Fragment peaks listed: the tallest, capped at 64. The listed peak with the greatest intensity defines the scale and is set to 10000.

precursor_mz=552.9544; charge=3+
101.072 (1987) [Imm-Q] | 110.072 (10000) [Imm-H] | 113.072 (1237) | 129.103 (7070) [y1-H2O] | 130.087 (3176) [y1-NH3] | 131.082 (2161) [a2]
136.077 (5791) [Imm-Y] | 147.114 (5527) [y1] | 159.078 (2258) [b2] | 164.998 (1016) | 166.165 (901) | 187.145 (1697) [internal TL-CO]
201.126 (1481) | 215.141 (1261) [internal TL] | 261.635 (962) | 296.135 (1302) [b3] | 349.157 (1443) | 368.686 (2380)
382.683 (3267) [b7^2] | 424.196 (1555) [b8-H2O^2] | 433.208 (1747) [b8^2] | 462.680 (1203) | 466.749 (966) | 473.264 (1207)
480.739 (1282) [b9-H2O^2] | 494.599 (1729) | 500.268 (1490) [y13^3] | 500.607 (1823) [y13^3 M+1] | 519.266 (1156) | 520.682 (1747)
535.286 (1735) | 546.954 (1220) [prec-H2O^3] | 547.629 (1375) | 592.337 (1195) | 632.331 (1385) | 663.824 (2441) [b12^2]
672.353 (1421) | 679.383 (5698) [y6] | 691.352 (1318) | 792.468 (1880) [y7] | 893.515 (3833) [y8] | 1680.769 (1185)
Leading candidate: TGHAM(ox)LHTLYGQALK, probability 99%
Modifications: oxidation on M5; Monoisotopic mass: 1655.8454 Da; Precursor error: -2.4 ppm; Cleavages seen: 7 of 14; From protein: Succinate dehydrogenase [ubiquinone] flavoprotein subunit 2, mitochondrial (YJL045W, P47052); Protein's organism: Saccharomyces cerevisiae; Observed mass: 1655.841 Da; Order not shown by the fragments: T1-G2, A4-H7, Y10-Q12, A13-L14

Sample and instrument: Organism(s): Saccharomyces cerevisiae. The study screens AMPylated (and phosphorylated) proteins in yeast mitochondria from wild-type cells and cells lacking the SelO-family AMPylase Fmp40. Percoll-purified mitochondria from both strains were analysed label-free, alongside Trx3-myc pull-downs from both backgrounds. A role for Atp16 serine 29 modification in ATP synthase coupling was then tested with point mutants. Enzymatic digestion was performed using trypsin.